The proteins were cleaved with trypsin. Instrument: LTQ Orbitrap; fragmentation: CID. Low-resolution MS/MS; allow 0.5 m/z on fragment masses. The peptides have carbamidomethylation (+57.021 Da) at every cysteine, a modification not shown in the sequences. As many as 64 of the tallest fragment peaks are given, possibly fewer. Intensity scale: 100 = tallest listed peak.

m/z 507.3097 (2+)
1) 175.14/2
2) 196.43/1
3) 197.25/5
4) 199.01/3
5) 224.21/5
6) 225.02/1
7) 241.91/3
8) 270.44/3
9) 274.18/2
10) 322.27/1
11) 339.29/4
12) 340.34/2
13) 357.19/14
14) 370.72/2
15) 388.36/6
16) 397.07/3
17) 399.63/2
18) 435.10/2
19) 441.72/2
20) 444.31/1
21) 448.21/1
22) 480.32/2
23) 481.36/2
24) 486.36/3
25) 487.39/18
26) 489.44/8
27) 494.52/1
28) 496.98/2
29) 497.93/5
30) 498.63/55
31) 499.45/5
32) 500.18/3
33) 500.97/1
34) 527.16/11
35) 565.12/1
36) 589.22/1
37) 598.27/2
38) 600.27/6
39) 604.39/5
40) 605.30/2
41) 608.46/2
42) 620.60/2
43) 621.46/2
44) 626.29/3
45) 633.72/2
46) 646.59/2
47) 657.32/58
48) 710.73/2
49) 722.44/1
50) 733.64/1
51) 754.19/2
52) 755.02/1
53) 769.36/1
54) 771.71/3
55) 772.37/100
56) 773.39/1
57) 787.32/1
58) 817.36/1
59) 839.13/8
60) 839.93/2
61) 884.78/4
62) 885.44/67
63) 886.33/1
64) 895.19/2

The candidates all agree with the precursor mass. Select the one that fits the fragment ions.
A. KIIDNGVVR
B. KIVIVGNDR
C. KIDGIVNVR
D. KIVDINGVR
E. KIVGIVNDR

C - KIDGIVNVR. For the b and y ions, the match counts are 7 for A, 5 for B, 14 for C, 7 for D and 5 for E.

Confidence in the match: confident
Ions assigned: 224.21: b2-H2O | 274.18: y2 | 339.29: b3-H2O | 357.19: b3 | 388.36: y3 | 397.07: b4-NH3 | 487.39: y4 | 498.63: p-H2O 2+ | 527.16: b5 | 600.27: y5 | 626.29: b6 | 657.32: y6 | 772.37: y7 | 773.39: y7 13C | 885.44: y8 | 886.33: y8 13C